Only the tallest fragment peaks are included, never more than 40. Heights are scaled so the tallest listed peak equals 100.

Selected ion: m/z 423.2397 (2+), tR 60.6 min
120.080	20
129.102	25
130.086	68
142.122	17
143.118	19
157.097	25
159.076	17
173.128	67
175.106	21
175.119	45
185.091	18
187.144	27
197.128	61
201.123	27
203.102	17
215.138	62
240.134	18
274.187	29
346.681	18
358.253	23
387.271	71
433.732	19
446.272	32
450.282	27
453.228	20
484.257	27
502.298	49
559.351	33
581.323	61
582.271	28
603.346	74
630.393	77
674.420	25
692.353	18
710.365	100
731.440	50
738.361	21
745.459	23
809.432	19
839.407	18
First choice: ELTDLVR (prob. 0.99)
Modified residues: none; Mass error: -0.7 ppm; Matched intensity: 23%; Cleavages seen: 5 of 6; Source protein: DNA polymerase I (polA, P9WNU5); Order not fixed by the main ion series: E1-L2
Annotation:
ion	m/z
y1	175.119
a2	215.138
y2	274.187
y3	387.271
y4	502.298
y5	603.346

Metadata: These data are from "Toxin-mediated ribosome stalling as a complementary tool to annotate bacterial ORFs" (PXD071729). Origin (species): Mycobacterium tuberculosis H37Rv. Enzyme: trypsin. Instrument of acquisition: Orbitrap Eclipse.